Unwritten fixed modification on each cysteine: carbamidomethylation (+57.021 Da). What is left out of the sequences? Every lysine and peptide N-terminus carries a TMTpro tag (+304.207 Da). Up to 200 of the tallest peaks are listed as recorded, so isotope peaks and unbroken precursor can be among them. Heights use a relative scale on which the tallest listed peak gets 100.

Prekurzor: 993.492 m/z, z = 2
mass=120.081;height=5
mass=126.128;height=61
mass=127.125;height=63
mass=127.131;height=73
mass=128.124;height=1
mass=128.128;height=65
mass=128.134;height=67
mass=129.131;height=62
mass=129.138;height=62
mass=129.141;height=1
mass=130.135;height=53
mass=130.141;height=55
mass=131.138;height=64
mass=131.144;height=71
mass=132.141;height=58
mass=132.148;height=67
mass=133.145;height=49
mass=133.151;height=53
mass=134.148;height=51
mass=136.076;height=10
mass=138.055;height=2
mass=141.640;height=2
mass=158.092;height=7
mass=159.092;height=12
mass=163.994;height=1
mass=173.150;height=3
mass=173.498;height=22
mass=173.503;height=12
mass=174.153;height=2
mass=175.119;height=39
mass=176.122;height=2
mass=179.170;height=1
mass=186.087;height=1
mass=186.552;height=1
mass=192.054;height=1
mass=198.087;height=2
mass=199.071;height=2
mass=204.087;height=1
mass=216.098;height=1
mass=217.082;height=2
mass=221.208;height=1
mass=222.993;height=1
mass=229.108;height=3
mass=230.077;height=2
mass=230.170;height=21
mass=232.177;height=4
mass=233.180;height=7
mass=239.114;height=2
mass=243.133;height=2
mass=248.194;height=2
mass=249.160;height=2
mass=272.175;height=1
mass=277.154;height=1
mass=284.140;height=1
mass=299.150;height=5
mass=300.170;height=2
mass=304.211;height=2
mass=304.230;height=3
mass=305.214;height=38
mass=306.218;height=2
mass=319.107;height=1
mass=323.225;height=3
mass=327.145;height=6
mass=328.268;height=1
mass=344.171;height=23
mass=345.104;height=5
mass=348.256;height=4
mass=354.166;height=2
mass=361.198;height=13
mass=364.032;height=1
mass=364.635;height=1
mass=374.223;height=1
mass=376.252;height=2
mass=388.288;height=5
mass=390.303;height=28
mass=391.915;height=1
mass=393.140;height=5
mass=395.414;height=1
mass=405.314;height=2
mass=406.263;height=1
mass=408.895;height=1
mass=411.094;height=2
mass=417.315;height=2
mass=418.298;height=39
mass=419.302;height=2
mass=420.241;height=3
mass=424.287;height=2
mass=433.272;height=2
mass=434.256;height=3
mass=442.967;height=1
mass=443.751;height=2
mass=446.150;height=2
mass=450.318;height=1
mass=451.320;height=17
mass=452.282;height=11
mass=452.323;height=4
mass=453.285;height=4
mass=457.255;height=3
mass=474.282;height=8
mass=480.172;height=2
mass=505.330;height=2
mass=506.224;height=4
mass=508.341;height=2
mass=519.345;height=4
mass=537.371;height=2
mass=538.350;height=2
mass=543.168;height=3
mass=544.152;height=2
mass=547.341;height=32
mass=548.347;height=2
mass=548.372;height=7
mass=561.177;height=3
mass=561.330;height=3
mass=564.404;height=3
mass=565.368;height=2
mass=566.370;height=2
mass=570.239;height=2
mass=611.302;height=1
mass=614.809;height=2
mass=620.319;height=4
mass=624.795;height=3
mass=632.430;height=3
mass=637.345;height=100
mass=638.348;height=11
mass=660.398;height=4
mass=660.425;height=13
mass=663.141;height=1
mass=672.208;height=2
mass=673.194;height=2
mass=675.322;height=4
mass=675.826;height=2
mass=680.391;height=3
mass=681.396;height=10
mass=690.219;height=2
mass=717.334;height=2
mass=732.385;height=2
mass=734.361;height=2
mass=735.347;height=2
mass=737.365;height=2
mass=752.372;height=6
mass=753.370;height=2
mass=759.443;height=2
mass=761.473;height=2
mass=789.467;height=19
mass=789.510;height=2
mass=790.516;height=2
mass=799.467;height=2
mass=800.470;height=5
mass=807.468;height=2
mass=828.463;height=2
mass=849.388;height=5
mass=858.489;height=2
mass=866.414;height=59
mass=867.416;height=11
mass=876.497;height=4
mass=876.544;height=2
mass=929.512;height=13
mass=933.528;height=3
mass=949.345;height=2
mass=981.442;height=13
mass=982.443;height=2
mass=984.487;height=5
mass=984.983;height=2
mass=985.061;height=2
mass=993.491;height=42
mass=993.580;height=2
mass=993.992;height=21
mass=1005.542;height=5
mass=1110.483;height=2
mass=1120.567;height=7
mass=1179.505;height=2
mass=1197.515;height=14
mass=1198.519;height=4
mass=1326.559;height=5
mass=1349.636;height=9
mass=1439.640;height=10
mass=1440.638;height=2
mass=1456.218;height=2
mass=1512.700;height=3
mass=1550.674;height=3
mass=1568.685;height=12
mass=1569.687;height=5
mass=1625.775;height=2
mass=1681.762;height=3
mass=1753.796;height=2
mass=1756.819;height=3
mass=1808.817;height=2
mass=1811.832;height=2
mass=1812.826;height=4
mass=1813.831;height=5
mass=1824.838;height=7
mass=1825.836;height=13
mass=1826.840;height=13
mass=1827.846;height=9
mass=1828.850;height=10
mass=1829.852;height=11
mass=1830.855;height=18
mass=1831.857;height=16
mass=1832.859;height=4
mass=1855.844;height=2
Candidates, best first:
1. IELESEDNDYLWR (confidence 99%)
Calculated monoisotopic mass: 1984.9703 Da; Matched intensity: 79%; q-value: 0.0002; Observed mass: 1984.969 Da; Order not shown by the fragments: none
Peak assignments: 126.128 = tag reporter, 127.125 = tag reporter, 127.131 = tag reporter, 128.124 = tag reporter, 128.128 = tag reporter, 128.134 = tag reporter, 129.131 = tag reporter, 129.138 = tag reporter, 129.141 = tag reporter, 130.135 = tag reporter, 130.141 = tag reporter, 131.138 = tag reporter, 131.144 = tag reporter, 132.141 = tag reporter, 132.148 = tag reporter, 133.145 = tag reporter, 133.151 = tag reporter, 134.148 = tag reporter, 136.076 = Imm-Y, 158.092 = y1-NH3, 159.092 = Imm-W, 175.119 = y1, 176.122 = y1 M+1, 199.071 = int. ES-H2O, 217.082 = int. ES, 230.077 = int. DN, 243.133 = int. EL, 249.160 = int. YL-CO, 272.175 = int. LW-CO, 277.154 = int. YL, 300.170 = int. LW, 305.214 = whole tag, 306.218 = whole tag M+1, 344.171 = y2-NH3, 345.104 = int. DND, 361.198 = y2, 390.303 = a1, 393.140 = int. NDY, 418.298 = b1, 419.302 = b1 M+1, 446.150 = int. SEDN, 457.255 = y3-NH3, 474.282 = y3, 506.224 = int. NDYL, 519.345 = a2, 547.341 = b2, 548.347 = b2 M+1, 620.319 = y4-NH3, 632.430 = a3, 637.345 = y4, 638.348 = y4 M+1, 660.425 = b3, 734.361 = y5-H2O, 735.347 = y5-NH3, 752.372 = y5, 753.370 = y5 M+1, 761.473 = a4, 789.467 = b4, 849.388 = y6-NH3, 858.489 = b5-H2O, 866.414 = y6, 867.416 = y6 M+1, 876.497 = b5, 981.442 = y7, 982.443 = y7 M+1, 984.487 = p-H2O++, 984.983 = p-H2O++ M+1, 993.491 = p++, 993.992 = p++ M+1, 1005.542 = b6, 1110.483 = y8, 1120.567 = b7, 1179.505 = y9-H2O, 1197.515 = y9, 1198.519 = y9 M+1, 1326.559 = y10, 1349.636 = b9, 1439.640 = y11, 1440.638 = y11 M+1, 1512.700 = b10, 1550.674 = y12-H2O, 1568.685 = y12, 1569.687 = y12 M+1, 1625.775 = b11

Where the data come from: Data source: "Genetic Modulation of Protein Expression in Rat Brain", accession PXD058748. Sample organism: Rattus norvegicus. The sample: material: whole brain. The proteins underwent trypsin digestion. Acquired on Orbitrap Fusion with HCD.